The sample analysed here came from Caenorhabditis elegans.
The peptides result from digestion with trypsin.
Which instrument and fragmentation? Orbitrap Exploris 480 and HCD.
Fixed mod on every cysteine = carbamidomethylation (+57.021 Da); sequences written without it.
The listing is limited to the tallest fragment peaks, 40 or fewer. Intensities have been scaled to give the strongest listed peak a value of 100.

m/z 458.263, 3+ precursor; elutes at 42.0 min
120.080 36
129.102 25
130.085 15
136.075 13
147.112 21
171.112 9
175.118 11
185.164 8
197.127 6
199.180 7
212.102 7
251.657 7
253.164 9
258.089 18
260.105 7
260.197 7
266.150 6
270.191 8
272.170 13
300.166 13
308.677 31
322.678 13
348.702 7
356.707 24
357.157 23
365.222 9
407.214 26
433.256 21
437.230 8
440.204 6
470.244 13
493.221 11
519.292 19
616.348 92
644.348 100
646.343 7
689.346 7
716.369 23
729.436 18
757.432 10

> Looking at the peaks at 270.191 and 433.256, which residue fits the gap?
The spacing of 163.065 matches tyrosine (Y), whose residue mass is 163.063.

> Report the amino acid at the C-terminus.
Lysine (K).

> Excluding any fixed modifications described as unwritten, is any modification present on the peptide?
No, none.

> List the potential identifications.
1) LRYPNLPCVLK (almost certain, 99%)

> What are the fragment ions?
ion	m/z
y1-H2O	129.102
y1-NH3	130.085
Y immonium	136.075
y1	147.112
internal PN	212.102
b2-NH3	253.164
internal PC	258.089
internal CV	260.105
y2	260.197
b2	270.191
y5-NH3²⁺	300.166
y5²⁺	308.677
b5²⁺	322.678
y6-NH3²⁺	356.707
internal PCV	357.157
y6²⁺	365.222
b3	433.256
internal LPCV	470.244
y4	519.292
y5	616.348
b5	644.348
y6	729.436
b6	757.432